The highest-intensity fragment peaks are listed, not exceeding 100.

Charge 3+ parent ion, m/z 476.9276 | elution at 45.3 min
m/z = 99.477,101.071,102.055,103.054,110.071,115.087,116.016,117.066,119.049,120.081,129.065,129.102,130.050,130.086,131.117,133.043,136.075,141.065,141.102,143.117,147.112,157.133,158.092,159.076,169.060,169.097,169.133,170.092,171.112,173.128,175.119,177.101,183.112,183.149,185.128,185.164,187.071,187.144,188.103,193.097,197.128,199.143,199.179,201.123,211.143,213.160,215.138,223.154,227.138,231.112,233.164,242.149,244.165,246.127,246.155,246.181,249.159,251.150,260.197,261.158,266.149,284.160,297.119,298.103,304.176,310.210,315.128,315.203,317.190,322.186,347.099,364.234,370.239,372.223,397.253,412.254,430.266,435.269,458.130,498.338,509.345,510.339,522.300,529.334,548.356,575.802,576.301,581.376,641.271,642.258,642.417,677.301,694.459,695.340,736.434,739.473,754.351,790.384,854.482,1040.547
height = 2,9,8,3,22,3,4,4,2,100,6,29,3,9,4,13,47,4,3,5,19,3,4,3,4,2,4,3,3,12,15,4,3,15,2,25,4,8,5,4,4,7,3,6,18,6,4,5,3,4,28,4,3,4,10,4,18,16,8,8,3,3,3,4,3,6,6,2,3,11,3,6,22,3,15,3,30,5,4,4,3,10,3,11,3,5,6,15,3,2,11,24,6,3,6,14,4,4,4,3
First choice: FLQGEC(cam)LALHLK (0.99)
Modified residues: carbamidomethylation on C6 | Monoisotopic mass: 1427.7595 Da | Precursor mass error: +1.0 ppm | Matched intensity: 41% | Bonds covered: 9 of 11 | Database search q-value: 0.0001 | Observed mass: 1427.761 Da
Fragment annotation: 120.081 -> immonium F | 129.102 -> y1-18 | 233.164 -> a2 | 110.071 -> immonium H | 147.112 -> y1 | 581.376 -> y5 | 397.253 -> y3 | 133.043 -> immonium C(cam) | 322.186 -> internal ALH | 510.339 -> y4 | 130.086 -> y1-17 | 101.071 -> immonium Q | 260.197 -> y2 | 261.158 -> b2 | 102.055 -> immonium E | 315.128 -> internal QGE | 576.301 -> y10-17^2 | 694.459 -> y6 | 364.234 -> internal LHL | 435.269 -> internal LALH | 575.802 -> y10-18^2 | 854.482 -> y7 | 1040.547 -> y9 | 347.099 -> internal GEC(cam) | 297.119 -> internal QGE-18
Likely also present: VIPLVPSVK/2 at m/z 476.32, with 213.160 -> b2 | 246.181 -> y2 | 310.210 -> b3 | 430.266 -> y4 | 529.334 -> y5 | 642.417 -> y6 | 739.473 -> y7

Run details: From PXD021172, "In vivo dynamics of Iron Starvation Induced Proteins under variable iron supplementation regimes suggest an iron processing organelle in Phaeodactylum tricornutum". The analysed material came from Phaeodactylum tricornutum. Sample details: material: cells. Proteins were subjected to digestion with trypsin. Instrument | Q Exactive Plus.